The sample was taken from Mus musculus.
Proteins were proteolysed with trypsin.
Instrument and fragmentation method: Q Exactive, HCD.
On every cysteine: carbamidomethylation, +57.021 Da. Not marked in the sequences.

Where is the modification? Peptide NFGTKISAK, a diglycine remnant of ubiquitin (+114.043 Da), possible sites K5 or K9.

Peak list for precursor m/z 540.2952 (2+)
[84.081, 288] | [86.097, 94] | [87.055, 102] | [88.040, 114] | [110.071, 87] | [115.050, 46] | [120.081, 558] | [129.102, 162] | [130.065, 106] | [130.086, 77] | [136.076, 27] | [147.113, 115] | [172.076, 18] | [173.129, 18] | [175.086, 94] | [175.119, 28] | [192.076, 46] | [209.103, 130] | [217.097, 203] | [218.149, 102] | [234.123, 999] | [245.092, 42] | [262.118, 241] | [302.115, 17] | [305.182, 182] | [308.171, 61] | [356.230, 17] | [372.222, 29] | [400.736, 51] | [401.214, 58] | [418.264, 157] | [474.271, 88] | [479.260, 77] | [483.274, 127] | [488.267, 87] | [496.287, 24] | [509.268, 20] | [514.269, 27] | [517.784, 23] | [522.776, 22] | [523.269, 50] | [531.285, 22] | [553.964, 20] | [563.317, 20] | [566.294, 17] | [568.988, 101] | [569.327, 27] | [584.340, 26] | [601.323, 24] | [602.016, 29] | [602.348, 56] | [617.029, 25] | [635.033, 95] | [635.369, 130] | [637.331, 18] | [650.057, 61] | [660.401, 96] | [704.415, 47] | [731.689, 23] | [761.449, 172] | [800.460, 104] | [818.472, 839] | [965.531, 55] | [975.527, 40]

K5, not K9, is consistent with y1 at 147.113, y3 at 305.182 and y4 at 418.264. Position of the modification: K5. Written out: NFGTK(gg)ISAK.

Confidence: 0.99
Peaks accounted for: Imm-K-NH3 at 84.081, Imm-L/I at 86.097, a1 at 87.055, Imm-F at 120.081, y1-H2O at 129.102, y1-NH3 at 130.086, y1 at 147.113, y2 at 218.149, a2 at 234.123, b2-NH3 at 245.092, b2 at 262.118, b3-NH3 at 302.115, y3 at 305.182, K(gg)I internal at 356.230, y6-H2O 2+ at 372.222, y7-H2O 2+ at 400.736, GTK(gg) internal at 401.214, y4 at 418.264, y8-H2O 2+ at 474.271, y8 2+ at 483.274, precursor-H2O 2+ at 531.285, y5 at 660.401, y6 at 761.449, y7-H2O at 800.460, y7 at 818.472, y8 at 965.531